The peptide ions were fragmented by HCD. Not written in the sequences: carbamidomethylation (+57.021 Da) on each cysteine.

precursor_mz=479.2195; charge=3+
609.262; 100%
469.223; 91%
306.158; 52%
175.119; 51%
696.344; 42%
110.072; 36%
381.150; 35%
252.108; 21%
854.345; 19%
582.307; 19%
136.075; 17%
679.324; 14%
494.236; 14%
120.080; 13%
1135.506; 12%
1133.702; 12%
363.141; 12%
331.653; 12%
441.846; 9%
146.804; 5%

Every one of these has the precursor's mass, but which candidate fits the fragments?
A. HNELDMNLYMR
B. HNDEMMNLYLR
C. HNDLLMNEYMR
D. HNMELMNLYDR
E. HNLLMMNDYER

The answer is HNELDMNLYMR, option A. How many b and y ions does each candidate match? 10 for A, 2 for B, 4 for C, 2 for D and 2 for E.

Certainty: secure
What each peak is: 110.07 immonium H; 136.08 immonium Y; 175.12 y1; 252.11 b2; 306.16 y2; 363.14 b3-H2O; 381.15 b3; 469.22 y3; 494.24 b4; 582.31 y4; 609.26 b5; 679.32 y5-NH3; 696.34 y5; 854.35 b7